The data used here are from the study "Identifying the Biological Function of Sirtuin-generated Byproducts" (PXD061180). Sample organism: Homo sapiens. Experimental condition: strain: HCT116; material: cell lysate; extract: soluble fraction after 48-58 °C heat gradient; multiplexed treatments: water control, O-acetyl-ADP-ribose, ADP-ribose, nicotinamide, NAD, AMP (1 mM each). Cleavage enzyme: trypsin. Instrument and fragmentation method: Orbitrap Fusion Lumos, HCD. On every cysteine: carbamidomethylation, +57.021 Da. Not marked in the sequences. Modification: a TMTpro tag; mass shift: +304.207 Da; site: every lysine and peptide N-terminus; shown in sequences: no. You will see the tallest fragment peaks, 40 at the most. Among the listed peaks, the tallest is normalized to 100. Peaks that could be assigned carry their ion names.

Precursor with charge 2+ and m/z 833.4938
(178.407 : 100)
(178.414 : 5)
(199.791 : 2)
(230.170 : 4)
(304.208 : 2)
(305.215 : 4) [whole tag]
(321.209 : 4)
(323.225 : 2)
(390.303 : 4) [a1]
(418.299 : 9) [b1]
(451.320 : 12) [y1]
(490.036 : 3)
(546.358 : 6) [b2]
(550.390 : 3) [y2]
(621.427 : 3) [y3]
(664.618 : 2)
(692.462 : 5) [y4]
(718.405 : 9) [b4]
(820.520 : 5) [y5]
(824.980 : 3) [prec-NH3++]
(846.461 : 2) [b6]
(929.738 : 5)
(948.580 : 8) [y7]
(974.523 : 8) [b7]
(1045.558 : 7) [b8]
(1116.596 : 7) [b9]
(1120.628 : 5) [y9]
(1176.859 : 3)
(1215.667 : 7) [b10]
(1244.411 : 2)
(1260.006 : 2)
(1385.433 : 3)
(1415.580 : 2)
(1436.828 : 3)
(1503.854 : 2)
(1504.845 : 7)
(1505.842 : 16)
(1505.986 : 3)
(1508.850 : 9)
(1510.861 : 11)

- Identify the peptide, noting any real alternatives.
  {"IQGDGAQAAVK": "very strong, 99%"}